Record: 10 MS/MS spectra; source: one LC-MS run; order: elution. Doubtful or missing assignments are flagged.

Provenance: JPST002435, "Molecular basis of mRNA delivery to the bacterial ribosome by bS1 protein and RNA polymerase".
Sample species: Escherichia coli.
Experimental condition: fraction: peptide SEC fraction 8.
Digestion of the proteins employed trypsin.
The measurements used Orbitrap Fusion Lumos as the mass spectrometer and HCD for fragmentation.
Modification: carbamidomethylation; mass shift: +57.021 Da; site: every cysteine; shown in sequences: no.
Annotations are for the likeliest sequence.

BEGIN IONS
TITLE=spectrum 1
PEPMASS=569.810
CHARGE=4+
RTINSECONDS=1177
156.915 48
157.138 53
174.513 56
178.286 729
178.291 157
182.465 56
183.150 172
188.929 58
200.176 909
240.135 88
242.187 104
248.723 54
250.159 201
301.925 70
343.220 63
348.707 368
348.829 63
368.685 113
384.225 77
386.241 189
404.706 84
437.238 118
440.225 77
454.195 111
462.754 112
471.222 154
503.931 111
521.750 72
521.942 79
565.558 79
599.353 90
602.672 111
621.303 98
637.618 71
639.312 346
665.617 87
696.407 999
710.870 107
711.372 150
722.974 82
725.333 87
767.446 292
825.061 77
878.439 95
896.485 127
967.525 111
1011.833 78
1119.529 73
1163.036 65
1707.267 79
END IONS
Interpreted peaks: -
Peptide call: unknown

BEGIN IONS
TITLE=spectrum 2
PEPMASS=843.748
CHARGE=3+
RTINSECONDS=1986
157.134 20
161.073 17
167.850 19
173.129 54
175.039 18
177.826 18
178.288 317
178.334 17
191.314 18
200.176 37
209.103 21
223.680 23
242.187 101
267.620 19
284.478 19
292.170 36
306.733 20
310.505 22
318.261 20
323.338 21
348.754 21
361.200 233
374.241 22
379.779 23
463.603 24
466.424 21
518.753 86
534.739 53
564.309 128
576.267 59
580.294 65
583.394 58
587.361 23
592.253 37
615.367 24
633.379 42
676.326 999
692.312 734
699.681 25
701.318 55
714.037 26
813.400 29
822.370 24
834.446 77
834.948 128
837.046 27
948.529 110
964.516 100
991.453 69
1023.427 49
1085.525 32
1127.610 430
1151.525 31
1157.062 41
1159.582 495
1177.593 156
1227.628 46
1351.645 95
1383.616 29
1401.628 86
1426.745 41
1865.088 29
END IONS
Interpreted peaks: -
Peptide call: no confident match

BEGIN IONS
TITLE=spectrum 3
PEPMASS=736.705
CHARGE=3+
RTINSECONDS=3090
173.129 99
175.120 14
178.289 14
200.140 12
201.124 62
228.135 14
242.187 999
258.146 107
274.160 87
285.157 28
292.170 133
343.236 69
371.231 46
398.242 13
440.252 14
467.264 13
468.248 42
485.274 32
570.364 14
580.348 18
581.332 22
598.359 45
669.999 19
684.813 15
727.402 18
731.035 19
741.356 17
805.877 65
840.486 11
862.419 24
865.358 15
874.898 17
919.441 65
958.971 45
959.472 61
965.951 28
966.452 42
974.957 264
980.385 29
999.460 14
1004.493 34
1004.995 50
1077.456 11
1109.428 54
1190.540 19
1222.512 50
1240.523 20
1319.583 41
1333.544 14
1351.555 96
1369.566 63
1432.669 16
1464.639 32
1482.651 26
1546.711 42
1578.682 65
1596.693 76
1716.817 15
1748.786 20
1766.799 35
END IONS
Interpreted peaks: -
Peptide call: unknown

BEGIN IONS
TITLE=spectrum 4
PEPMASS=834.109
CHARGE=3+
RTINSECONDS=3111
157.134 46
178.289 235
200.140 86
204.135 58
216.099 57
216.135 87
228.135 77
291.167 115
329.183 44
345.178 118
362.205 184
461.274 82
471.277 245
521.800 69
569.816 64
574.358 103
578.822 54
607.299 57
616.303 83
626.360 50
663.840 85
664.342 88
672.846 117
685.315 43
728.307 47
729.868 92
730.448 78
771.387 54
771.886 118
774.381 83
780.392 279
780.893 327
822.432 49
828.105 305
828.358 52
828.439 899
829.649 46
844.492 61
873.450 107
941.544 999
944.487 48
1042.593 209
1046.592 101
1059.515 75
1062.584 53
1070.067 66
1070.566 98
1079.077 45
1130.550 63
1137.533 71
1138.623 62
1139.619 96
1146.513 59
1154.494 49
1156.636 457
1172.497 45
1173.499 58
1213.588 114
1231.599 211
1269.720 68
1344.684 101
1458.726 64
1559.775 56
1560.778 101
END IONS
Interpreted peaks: {"y12+": 1156.636, "p-H2O+++": 828.105, "b12+": 1231.599, "y11+": 1042.593, "b12-H2O+": 1213.588, "b13+": 1344.684, "y12-NH3+": 1139.619, "y11++": 521.800, "y13+": 1269.720, "b14+": 1458.726, "y12++": 578.822}
Peptide call: ATPILM(ox)AMGSELINAGGPGMGIRVK (long shot, 35%) / ATPILMAM(ox)GSELINAGGPGMGIRVK (long shot, 25%)

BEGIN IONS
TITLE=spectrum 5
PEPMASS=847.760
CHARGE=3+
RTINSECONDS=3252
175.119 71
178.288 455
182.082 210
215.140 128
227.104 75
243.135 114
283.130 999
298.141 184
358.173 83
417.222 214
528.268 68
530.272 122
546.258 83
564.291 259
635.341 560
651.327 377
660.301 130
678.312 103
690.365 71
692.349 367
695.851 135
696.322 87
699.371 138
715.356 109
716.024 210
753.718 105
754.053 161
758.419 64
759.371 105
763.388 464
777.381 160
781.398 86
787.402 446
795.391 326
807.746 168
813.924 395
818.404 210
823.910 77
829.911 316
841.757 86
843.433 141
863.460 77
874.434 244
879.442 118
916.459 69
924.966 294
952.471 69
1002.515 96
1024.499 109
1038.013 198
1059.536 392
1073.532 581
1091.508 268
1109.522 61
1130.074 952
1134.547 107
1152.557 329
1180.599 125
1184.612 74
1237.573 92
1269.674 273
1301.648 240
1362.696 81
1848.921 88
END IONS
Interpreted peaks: -
Peptide call: unidentified

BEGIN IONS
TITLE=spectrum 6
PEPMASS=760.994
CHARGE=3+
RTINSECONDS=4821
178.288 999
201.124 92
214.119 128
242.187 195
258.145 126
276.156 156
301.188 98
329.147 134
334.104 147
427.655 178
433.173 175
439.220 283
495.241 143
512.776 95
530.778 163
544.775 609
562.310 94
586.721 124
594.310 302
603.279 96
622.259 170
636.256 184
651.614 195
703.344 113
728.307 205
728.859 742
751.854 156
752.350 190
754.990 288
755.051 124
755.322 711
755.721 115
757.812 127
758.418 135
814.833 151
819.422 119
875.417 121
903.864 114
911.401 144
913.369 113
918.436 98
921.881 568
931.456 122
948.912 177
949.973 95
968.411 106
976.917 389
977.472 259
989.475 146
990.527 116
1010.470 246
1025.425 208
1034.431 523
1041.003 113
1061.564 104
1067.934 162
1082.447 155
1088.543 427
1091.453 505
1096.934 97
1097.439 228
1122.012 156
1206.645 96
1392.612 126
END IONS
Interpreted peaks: -
Peptide call: unknown

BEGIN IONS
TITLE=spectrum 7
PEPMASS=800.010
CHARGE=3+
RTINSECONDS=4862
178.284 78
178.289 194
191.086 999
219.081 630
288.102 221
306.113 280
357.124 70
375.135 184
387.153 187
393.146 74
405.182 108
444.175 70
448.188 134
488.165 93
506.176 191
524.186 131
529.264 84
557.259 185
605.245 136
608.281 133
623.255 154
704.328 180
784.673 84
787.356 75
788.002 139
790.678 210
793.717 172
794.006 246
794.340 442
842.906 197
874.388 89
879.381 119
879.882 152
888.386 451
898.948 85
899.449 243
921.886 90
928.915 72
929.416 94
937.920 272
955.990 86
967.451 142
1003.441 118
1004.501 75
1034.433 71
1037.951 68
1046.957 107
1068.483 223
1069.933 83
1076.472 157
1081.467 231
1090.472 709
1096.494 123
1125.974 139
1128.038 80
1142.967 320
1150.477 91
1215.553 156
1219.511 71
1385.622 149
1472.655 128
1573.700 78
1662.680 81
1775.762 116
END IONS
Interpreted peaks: -
Peptide call: no reliable match

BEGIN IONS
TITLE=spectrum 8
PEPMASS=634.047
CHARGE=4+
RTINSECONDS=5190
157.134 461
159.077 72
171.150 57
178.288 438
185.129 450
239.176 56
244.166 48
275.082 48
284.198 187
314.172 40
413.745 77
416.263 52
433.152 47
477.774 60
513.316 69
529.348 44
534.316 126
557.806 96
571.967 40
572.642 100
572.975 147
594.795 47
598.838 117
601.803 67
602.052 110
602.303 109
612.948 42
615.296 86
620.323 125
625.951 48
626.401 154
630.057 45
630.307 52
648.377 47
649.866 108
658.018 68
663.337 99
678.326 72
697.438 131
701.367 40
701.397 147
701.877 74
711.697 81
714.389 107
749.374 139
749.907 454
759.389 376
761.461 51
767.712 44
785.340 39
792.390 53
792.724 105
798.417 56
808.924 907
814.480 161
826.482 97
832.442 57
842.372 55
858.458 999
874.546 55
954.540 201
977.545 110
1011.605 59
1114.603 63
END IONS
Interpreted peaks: -
Peptide call: not identified
Part of the spectrum fits: ALVVDDEFHLIGMITVK/3 at m/z 634.02, with b2+ 185.129, b3+ 284.198, y6+ 648.377, y7+ 761.461, y8+ 874.546, y9+ 1011.605

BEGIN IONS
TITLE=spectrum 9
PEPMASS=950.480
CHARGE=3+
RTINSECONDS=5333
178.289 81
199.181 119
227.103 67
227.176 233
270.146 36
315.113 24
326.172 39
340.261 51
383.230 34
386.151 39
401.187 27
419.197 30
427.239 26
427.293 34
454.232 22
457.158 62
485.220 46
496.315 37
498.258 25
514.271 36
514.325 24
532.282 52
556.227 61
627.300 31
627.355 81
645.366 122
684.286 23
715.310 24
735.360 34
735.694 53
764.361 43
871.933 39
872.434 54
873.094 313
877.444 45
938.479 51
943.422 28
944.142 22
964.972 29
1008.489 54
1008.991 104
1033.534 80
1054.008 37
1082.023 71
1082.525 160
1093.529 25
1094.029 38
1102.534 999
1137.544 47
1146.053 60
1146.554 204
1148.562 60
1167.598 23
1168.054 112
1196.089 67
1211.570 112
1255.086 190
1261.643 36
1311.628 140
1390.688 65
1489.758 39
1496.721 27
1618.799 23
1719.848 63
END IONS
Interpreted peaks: -
Peptide call: no reliable match
Part of the spectrum fits: ILLSSMPGCAVTEVEIDGVLHEYSTK/3 at m/z 950.15, with b2+ 227.176, b3+ 340.261, b4+ 427.293, y4+ 498.258, b5+ 514.325, y5+ 627.300, b6+ 645.366, y6+ 764.361, y7+ 877.444, y9+ 1033.534, y10+ 1148.562, y11+ 1261.643, y12+ 1390.688, y13+ 1489.758, y14+ 1618.799, y15+ 1719.848

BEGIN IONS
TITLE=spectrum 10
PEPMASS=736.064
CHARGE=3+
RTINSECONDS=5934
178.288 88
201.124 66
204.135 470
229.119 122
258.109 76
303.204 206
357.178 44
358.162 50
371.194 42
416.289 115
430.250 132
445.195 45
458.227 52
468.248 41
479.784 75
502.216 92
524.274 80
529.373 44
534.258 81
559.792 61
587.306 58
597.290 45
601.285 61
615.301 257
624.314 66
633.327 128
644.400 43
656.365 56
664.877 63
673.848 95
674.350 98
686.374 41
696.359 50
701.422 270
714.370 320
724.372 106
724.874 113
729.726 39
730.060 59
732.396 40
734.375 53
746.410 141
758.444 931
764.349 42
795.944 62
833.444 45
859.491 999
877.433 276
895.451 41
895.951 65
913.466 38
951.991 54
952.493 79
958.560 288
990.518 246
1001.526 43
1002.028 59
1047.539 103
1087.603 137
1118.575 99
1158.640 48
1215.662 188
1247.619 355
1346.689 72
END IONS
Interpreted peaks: -
Peptide call: no reliable match
Part of the spectrum fits: LDESGIVYIGAEVTGGDILVGK/3 at m/z 735.73, with y2+ 204.135, b2+ 229.119, y3+ 303.204, b3+ 358.162, y4+ 416.289, b4+ 445.195, b5+ 502.216, y5+ 529.373, b6+ 615.301, y6+ 644.400, y7+ 701.422, b7+ 714.370, y8+ 758.444, y9+ 859.491, b8+ 877.433, y10+ 958.560, b9+ 990.518, b10+ 1047.539, y11+ 1087.603, b11+ 1118.575, y12+ 1158.640, y13+ 1215.662, b12+ 1247.619, b13+ 1346.689